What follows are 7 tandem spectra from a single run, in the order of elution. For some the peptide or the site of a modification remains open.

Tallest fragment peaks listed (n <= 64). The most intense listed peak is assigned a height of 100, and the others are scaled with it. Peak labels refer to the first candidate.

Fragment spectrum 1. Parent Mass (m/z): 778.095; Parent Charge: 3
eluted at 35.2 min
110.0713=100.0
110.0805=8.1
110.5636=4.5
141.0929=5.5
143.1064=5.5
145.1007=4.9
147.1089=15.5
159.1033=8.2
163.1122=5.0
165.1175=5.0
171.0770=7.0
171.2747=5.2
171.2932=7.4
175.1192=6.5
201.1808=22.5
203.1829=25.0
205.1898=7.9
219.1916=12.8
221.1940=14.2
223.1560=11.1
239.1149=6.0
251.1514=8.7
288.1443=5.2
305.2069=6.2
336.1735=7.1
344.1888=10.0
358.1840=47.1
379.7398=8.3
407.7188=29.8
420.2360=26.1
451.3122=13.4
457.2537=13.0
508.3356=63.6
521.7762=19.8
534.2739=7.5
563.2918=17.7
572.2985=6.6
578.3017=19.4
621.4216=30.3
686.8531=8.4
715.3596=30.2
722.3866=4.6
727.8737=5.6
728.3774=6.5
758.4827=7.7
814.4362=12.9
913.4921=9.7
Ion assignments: 451.31 y1, 508.34 y2, 621.42 y3, 758.48 y4, 379.74 y4 2+, 420.24 b1, 578.30 b3, 715.36 b4, 358.18 b4 2+, 814.44 b5, 407.72 b5 2+, 913.49 b6, 457.25 b6 2+, 521.78 b7 2+, 572.30 b8 2+, 563.29 b8-H2O 2+, 727.87 b11-H2O 2+, 110.07 Imm-H, 728.38 b11-H2O 2+ iso1
Candidate: [iTRAQ8plex]-DGTHVVETLDTTHIGK[iTRAQ8plex] picked at isotope +1 (very strong)

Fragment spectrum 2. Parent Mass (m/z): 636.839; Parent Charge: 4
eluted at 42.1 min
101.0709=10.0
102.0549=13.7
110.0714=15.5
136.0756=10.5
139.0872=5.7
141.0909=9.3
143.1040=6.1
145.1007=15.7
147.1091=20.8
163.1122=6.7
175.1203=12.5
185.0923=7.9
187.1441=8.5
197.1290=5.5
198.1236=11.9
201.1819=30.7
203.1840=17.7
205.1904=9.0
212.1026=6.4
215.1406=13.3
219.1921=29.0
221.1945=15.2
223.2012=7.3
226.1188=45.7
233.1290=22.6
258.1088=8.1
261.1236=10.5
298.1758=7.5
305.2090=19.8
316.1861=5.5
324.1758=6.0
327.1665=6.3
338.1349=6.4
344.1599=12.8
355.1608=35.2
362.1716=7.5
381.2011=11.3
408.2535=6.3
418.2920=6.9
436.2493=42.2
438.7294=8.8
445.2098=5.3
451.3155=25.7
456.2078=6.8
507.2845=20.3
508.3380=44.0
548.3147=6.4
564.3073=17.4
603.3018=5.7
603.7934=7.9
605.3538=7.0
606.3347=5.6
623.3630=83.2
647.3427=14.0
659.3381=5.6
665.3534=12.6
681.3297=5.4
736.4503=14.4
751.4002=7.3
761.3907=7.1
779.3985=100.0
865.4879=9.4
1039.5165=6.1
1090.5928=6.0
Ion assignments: 451.32 y1, 508.34 y2, 436.25 b1, 507.28 b2, 564.31 b3, 665.35 b4, 779.40 b5, 1039.52 b7, 605.35 y3-NH3, 647.34 b4-H2O, 761.39 b5-H2O, 408.25 a1, 751.40 a5, 298.18 internal TTI-H2O, 316.19 internal TTI, 327.17 internal TPQ, 344.16 internal PYT-H2O, 355.16 internal PQE, 362.17 internal PYT, 456.21 internal TPQE, 101.07 Imm-Q, 102.05 Imm-E, 136.08 Imm-Y, 305.21 whole tag
Candidate: [iTRAQ8plex]-MAGTNPYTTITPQEINGK[iTRAQ8plex] (strong)

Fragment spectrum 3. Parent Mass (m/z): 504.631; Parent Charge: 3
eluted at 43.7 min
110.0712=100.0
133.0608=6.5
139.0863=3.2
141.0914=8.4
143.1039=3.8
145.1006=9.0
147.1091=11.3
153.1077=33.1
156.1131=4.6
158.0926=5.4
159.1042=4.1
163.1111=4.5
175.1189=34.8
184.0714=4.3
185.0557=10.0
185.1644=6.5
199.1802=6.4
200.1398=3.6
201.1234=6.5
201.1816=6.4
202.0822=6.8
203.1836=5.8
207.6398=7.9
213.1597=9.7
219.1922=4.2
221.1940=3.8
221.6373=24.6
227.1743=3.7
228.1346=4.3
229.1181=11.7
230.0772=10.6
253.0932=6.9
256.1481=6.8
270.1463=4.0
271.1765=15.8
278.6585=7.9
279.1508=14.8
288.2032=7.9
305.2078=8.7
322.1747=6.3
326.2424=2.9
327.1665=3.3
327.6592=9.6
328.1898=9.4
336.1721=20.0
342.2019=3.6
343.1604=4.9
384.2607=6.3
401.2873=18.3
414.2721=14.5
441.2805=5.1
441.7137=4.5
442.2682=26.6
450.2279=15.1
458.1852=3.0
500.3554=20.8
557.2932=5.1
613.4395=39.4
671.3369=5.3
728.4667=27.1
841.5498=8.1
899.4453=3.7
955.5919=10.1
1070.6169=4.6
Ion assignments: 175.12 y1, 288.20 y2, 401.29 y3, 500.36 y4, 613.44 y5, 728.47 y6, 841.55 y7, 955.59 y8, 1070.62 y9, 442.27 b1, 221.64 b1 2+, 557.29 b2, 279.15 b2 2+, 671.34 b3, 336.17 b3 2+, 899.45 b5, 450.23 b5 2+, 158.09 y1-NH3, 271.18 y2-NH3, 384.26 y3-NH3, 270.15 b2-H2O 2+, 327.17 b3-H2O 2+, 327.66 b3-NH3 2+, 441.71 b5-NH3 2+, 414.27 a1, 185.16 internal LV-CO, 199.18 internal II-CO, 200.14 internal NL-CO, 201.12 internal LD-CO, 202.08 internal N[Deamidated]N-CO, 213.16 internal LV, 227.17 internal II, 228.13 internal NL, 229.12 internal LD, 230.08 internal N[Deamidated]N, 326.24 internal LVI, 342.20 internal LDL, 343.16 internal N[Deamidated]NL, 458.19 internal N[Deamidated]NLD, 110.07 Imm-H
Candidate: [iTRAQ8plex]-HN[Deamidated]NLDLVIIR (very strong)

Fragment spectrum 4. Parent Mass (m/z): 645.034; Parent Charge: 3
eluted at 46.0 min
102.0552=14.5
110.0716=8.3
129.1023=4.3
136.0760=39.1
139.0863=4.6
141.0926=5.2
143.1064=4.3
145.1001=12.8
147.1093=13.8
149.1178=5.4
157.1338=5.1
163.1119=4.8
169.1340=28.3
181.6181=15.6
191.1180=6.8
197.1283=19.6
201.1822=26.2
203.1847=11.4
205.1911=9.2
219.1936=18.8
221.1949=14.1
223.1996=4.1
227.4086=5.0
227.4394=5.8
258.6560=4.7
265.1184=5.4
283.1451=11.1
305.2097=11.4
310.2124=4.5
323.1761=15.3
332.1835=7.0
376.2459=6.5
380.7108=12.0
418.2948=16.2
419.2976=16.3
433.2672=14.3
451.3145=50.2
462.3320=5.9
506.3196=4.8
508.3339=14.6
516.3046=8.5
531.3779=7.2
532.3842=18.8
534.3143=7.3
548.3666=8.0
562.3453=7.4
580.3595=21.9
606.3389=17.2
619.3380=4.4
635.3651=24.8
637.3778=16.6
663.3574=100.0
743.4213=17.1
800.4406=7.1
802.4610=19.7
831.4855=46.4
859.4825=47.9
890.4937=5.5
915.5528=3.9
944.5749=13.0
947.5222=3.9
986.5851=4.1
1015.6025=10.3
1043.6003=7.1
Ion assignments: -
Candidate: none found

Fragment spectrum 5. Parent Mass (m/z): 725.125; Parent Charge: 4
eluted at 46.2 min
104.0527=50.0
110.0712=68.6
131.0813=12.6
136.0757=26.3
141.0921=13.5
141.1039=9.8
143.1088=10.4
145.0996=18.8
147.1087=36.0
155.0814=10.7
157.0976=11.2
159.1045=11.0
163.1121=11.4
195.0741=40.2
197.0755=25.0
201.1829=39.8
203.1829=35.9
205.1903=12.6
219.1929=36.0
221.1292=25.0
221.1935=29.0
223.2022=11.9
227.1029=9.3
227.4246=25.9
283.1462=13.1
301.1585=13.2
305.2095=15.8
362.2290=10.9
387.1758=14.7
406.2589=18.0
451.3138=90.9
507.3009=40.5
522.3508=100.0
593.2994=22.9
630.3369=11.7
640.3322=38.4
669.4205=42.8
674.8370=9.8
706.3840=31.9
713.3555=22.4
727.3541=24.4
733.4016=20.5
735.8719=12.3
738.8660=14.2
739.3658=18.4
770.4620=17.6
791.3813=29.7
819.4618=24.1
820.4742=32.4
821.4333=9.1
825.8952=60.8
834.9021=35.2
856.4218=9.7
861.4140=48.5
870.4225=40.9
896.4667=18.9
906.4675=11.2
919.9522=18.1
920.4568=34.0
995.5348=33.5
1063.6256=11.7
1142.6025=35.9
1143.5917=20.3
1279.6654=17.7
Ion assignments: 451.31 y1, 522.35 y2, 669.42 y3, 770.46 y4, 406.26 b1, 507.30 b2, 733.40 b4, 896.47 b5, 995.53 b6, 1142.60 b7, 1279.67 b8, 640.33 b8 2+, 727.35 b9 2+, 791.38 b10 2+, 834.90 b11 2+, 870.42 b12 2+, 919.95 b13 2+, 825.90 b11-H2O 2+, 861.41 b12-H2O 2+, 227.10 internal PE, 104.05 Imm-M, 110.07 Imm-H, 136.08 Imm-Y, 305.21 whole tag, 920.46 b13 2+ iso1
Candidate: [iTRAQ8plex]-TTPEYVFHC[Propionamide]QSAVMSATFAK[iTRAQ8plex] (strong)

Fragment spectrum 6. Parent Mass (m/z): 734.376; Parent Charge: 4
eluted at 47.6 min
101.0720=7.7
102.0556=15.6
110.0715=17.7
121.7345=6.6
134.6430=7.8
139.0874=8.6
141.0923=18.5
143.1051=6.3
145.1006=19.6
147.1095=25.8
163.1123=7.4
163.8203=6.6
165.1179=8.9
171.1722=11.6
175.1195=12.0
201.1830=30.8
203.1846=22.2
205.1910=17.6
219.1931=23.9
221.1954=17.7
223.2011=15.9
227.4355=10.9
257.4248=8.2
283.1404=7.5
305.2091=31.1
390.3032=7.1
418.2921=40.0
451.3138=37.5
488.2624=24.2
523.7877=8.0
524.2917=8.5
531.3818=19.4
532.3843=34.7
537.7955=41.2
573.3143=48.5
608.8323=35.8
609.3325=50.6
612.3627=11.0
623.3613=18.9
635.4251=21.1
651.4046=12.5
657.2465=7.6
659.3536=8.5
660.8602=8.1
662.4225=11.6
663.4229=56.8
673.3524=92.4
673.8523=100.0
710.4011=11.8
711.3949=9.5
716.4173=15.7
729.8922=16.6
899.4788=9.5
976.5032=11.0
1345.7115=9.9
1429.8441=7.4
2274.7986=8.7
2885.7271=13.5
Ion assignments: 451.31 y1, 623.36 y3, 710.40 y4, 488.26 b6 2+, 537.80 b7 2+, 573.31 b8 2+, 608.83 b9 2+, 1345.71 b10, 673.35 b10 2+, 729.89 b11 2+, 101.07 Imm-Q, 102.06 Imm-E, 609.33 b9 2+ iso1, 673.85 b10 2+ iso1
Candidate: [iTRAQ8plex]-AREDAQVAAEILEM[Oxidation]ADTSSGDK[iTRAQ8plex] picked at isotope +3 (strong)

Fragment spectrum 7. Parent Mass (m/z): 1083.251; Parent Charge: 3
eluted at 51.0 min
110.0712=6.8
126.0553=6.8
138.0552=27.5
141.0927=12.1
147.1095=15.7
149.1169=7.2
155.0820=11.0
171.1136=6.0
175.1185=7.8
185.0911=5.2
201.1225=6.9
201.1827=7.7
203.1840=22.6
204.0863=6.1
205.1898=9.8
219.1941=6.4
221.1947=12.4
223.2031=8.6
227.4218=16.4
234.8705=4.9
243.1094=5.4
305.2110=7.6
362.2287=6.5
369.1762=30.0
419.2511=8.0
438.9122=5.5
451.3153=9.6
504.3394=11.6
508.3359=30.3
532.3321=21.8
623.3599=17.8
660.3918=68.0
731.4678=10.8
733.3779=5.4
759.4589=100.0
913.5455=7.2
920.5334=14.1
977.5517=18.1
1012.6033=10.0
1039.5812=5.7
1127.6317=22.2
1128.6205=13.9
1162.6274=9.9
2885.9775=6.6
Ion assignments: 451.32 y1, 508.34 y2, 623.36 y3, 920.53 y6, 977.55 y7, 1162.63 y9, 362.23 b1, 419.25 b2, 532.33 b3, 660.39 b4, 759.46 b5, 913.55 b7, 1012.60 b8, 1127.63 b9, 504.34 a3, 731.47 a5, 155.08 internal PG, 185.09 internal PS, 201.12 internal IS, 369.18 internal PGVD, 305.21 whole tag
Candidate: [iTRAQ8plex]-GGIQVPGVDISSSLGGGAVEGQGPSLDGK[iTRAQ8plex] picked at isotope +1 (very strong)

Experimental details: Material from Capra hircus was analysed. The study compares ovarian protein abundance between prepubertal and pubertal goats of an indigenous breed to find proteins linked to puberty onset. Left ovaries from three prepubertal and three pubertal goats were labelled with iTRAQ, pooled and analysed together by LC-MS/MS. Sample details: strain: Anhui white goat; material: ovary; itraq mix: prepubertal and pubertal ovaries. Proteolytic enzyme: trypsin. Acquisition was done on Q Exactive HF.